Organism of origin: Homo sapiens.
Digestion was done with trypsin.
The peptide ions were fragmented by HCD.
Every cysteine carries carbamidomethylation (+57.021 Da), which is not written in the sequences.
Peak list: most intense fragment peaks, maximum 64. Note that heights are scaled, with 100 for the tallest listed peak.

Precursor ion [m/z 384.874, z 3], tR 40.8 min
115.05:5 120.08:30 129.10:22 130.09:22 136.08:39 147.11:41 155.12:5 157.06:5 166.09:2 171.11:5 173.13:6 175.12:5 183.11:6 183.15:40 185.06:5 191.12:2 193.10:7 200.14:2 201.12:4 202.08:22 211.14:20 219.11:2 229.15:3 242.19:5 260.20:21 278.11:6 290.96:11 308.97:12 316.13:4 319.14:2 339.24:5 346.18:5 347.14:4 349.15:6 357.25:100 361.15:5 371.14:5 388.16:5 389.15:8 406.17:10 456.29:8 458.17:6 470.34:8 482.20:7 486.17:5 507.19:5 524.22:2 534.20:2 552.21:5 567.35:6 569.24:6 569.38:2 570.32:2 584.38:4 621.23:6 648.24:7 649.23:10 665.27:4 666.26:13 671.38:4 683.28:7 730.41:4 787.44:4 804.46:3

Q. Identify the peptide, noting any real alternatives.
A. SNFGYNIPLK (confidence 99%)

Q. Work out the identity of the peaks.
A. 147.11 is y1+, 260.20 is y2+, 357.25 is y3+, 470.34 is y4+, 584.38 is y5+, 804.46 is y7+, 202.08 is b2+, 349.15 is b3+, 406.17 is b4+, 569.24 is b5+, 683.28 is b6+, 129.10 is y1-H2O+, 130.09 is y1-NH3+, 242.19 is y2-H2O+, 339.24 is y3-H2O+, 567.35 is y5-NH3+, 730.41 is y6-NH3+, 787.44 is y7-NH3+, 185.06 is b2-NH3+, 388.16 is b4-H2O+, 389.15 is b4-NH3+, 552.21 is b5-NH3+, 665.27 is b6-H2O+, 666.26 is b6-NH3+, 183.15 is int. IP-CO, 211.14 is int. IP, 278.11 is int. YN, 319.14 is int. NFG, 482.20 is int. NFGY, 120.08 is imm. F, 136.08 is imm. Y

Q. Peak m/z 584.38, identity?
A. The peak at m/z 584.38 is y5+: the last 5 residues (NIPLK), charge 1+.

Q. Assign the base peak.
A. The signal at m/z 357.25 corresponds to y3+, namely the last 3 residues (PLK), charge 1+.

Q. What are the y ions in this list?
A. y1, y2, y3, y4, y5 and y7.